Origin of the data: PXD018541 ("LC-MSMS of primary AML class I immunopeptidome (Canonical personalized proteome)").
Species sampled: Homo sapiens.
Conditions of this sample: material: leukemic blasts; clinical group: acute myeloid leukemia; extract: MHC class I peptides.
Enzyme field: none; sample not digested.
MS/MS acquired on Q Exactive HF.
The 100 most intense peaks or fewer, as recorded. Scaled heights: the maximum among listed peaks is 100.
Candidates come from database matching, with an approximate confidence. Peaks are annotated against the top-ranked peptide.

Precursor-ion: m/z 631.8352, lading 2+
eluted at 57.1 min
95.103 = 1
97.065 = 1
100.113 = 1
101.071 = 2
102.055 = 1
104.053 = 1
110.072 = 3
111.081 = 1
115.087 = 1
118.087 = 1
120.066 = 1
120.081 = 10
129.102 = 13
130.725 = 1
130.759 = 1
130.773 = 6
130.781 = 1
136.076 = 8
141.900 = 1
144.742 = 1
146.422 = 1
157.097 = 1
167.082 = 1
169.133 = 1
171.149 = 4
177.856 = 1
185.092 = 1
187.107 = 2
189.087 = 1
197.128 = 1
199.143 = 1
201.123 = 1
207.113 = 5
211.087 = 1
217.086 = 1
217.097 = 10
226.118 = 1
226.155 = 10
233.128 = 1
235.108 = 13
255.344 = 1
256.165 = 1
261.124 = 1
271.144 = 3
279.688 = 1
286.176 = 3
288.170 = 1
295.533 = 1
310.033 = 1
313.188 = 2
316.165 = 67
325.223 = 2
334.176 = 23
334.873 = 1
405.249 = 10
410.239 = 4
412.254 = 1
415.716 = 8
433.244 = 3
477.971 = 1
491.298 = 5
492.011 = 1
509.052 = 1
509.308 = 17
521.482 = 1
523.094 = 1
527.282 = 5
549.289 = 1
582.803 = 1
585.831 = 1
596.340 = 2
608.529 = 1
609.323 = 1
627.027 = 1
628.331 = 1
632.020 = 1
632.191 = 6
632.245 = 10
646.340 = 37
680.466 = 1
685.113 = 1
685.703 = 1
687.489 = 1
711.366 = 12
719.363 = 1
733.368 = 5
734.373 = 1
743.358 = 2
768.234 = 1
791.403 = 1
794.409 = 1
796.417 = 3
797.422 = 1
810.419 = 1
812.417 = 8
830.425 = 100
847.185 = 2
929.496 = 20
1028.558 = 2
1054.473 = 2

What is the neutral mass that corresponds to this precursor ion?
The calculation (m/z − 1.00728) × 2 returns 1261.656 Da.

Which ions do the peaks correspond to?
830.425 = y8, 316.165 = b3-H2O, 646.340 = y6, 334.176 = b3, 929.496 = y9, 509.308 = int. PSPKV, 235.108 = b2, 226.155 = int. PK, 217.097 = b2-H2O, 120.081 = imm(F), 405.249 = a4, 415.716 = y8^2, 812.417 = y8-H2O, 733.368 = y7, 207.113 = a2, 527.282 = int. PKVSD, 410.239 = int. PSPK, 171.149 = int. VV-CO, 433.244 = b4, 286.176 = int. SVV, 187.107 = int. SV, 596.340 = int. PSPKVS, 325.223 = int. PKV, 313.188 = int. SPK, 412.254 = int. SPKV, 185.092 = int. PS, 628.331 = y6-H2O, 102.055 = y1-H2O, 120.066 = y1, 199.143 = int. VV, 549.289 = y5, 197.128 = int. VP, 169.133 = int. VP-CO, 167.082 = int. PS-H2O, 157.097 = int. PS-CO, 734.373 = y7+i

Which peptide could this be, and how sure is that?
{"FSVVPSPKVSDT": "99%"}

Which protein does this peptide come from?
Tubulin beta-3 chain (TUBB3, Q13509), residues 167 to 178; number of other genes with the same peptide: 3.